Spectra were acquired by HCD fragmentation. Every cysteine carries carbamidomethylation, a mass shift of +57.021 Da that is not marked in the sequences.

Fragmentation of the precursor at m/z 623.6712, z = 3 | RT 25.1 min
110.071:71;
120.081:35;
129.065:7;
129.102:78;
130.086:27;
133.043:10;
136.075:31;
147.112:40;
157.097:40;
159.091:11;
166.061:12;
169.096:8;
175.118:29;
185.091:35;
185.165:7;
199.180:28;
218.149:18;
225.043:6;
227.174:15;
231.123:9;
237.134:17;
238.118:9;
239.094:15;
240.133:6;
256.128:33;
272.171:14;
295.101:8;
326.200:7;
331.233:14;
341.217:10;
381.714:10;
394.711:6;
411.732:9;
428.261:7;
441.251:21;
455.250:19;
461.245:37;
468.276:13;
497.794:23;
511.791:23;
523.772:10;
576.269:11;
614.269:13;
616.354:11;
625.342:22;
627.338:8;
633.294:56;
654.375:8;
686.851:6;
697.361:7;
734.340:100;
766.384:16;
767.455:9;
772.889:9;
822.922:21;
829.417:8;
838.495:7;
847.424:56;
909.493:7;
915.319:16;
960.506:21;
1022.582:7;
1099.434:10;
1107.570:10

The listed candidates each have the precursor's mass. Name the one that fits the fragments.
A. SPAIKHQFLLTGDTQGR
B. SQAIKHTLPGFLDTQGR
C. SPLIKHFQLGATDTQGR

It is A, SPAIKHQFLLTGDTQGR.

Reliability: 99%
Ion assignments: imm. H = 110.071 | imm. F = 120.081 | a2 = 157.097 | int PA = 169.096 | y1 = 175.118 | b2 = 185.091 | int LL-CO = 199.180 | int LL = 227.174 | y4 2+ = 231.123 | b3-H2O = 238.118 | b3 = 256.128 | b7 2+ = 381.714 | b8 2+ = 455.250 | y4 = 461.245 | b9 2+ = 511.791 | y5 = 576.269 | b6-H2O = 616.354 | y6 = 633.294 | y12 2+ = 686.851 | y7 = 734.340 | y8-H2O = 829.417 | y8 = 847.424 | b8 = 909.493 | y9 = 960.506 | b9 = 1022.582 | y10 = 1107.570